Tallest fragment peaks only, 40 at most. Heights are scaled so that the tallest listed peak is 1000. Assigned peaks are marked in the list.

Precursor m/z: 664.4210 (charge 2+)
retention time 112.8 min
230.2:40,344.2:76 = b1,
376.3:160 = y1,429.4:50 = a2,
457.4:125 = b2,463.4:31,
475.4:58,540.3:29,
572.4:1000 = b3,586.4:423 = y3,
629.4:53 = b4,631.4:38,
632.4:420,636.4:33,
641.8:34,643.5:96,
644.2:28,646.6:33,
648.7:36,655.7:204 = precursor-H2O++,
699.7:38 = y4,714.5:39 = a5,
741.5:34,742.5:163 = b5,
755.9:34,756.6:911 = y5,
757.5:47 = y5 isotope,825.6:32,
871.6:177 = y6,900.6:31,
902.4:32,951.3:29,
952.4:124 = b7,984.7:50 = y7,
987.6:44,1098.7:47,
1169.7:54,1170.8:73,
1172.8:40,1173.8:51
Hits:
- [TMT6plex]-NLN[Deamidated]GLPIK[TMT6plex] - 99%
Modifications: a TMT 6/10/11-plex tag on the N-terminus, deamidation on N3 and a TMT 6/10/11-plex tag on K8; Calculated mass: 1326.8277 Da; Mass error: -0.2 ppm; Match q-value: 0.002; From protein: Disks large-associated protein 5 (DLGAP5, Q15398); Location: 404-411

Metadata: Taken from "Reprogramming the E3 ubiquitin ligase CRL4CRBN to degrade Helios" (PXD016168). The sample was taken from Homo sapiens. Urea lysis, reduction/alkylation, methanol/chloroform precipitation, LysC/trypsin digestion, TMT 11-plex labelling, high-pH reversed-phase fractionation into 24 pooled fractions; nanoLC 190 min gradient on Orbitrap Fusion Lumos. Sample details: run type: fraction series; strain: Jurkat; material: cells; health: T-cell acute lymphoblastic leukemia cell line; time: 4 hours; tmt channels: vehicle (DMSO) x3, ALV1 1 µM, ALV2 1 µM; fraction: 13. Digestion: trypsin. Acquisition: CID on Orbitrap Fusion Lumos. Fragment masses are of low resolution, good to about 0.5 m/z.